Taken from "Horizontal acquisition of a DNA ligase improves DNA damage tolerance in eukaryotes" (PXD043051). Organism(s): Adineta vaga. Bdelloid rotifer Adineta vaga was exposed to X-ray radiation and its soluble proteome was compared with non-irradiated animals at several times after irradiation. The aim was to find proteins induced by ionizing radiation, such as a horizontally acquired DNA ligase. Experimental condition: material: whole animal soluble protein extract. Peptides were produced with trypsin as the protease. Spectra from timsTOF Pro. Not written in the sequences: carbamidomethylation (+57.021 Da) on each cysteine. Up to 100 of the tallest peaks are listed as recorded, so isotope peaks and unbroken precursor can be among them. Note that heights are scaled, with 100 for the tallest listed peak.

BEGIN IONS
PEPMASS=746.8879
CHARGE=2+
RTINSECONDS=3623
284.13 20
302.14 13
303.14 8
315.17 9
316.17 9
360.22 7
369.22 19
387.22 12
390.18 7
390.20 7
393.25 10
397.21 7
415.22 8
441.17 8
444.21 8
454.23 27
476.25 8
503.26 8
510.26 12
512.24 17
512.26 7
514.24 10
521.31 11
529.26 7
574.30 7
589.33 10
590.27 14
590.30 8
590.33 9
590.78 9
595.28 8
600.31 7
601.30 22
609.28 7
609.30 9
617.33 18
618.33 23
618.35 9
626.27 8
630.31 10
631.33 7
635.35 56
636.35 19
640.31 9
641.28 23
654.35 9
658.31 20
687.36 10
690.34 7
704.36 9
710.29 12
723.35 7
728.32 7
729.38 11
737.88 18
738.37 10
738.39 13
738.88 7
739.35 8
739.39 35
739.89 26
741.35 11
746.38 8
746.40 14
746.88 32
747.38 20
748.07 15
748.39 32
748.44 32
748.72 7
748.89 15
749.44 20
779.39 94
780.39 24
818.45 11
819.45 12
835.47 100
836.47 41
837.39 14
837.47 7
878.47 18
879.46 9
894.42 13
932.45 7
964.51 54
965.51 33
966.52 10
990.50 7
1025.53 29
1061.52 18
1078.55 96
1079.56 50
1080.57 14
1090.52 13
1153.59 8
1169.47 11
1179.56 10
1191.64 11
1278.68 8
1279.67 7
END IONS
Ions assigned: 284.13 b3-H2O, 302.14 b3, 315.17 internal SLN, 387.22 a4, 390.18 internal NQF, 393.25 y3, 397.21 b4-H2O, 415.22 b4, 444.21 internal SLNE, 503.26 internal LNQF, 512.24 b5-NH3, 521.31 y4, 529.26 b5, 618.33 y5-NH3, 630.31 a6, 631.33 y11-NH3 2+, 635.35 y5, 636.35 y5 isotope, 641.28 b6-NH3, 658.31 b6, 728.32 b7-NH3, 737.88 precursor-H2O 2+, 738.37 precursor-NH3 2+, 738.88 precursor-NH3 2+ isotope, 818.45 y7-NH3, 835.47 y7, 836.47 y7 isotope, 837.47 y7 2nd isotope, 964.51 y8, 965.51 y8 isotope, 966.52 y8 2nd isotope, 1061.52 y9-NH3, 1078.55 y9, 1079.56 y9 isotope, 1080.57 y9 2nd isotope, 1191.64 y10, 1278.68 y11, 1279.67 y11 isotope
Sequences that fit:
1) VDSLNESLNQFVK: high
Molecular formula: C65H105N17O23; Error: +2.9 ppm; Explained intensity: 47%; Bonds covered: 8 of 12; Precursor neutral mass: 1491.761 Da